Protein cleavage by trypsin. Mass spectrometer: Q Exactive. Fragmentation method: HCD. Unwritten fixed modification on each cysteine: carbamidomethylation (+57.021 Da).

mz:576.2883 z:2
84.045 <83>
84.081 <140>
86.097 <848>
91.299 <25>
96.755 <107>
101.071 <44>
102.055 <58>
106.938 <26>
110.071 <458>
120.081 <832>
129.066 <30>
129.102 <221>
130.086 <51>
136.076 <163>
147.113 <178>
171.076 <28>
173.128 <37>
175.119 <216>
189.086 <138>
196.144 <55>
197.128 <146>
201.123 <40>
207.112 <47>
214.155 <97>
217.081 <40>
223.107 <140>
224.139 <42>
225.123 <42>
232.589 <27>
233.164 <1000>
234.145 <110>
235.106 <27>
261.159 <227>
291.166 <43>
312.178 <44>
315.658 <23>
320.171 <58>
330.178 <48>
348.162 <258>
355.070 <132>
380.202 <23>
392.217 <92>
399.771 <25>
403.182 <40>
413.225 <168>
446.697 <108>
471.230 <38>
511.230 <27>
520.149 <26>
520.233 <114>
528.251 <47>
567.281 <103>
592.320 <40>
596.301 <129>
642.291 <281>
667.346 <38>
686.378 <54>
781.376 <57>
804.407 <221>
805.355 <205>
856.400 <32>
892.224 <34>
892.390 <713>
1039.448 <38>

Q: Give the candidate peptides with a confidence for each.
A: QLENAGFTGSK [99%]

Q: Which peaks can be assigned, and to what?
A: 86.10 imm. L/I | 120.08 imm. F | 129.10 y1-H2O | 147.11 y1 | 84.08 imm. K-NH3 | 596.30 y6 | 234.15 y2 | 567.28 p-H2O(2+) | 214.16 a2 | 392.22 y4 | 84.05 imm. E-H2O | 102.06 imm. E | 781.38 y8 | 130.09 y1-NH3 | 101.07 a1 | 291.17 y3 | 224.14 b2-H2O | 225.12 b2-NH3 | 667.35 y7

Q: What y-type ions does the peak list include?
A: y1, y2, y3, y4, y6, y7 and y8.

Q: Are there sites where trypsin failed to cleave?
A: None.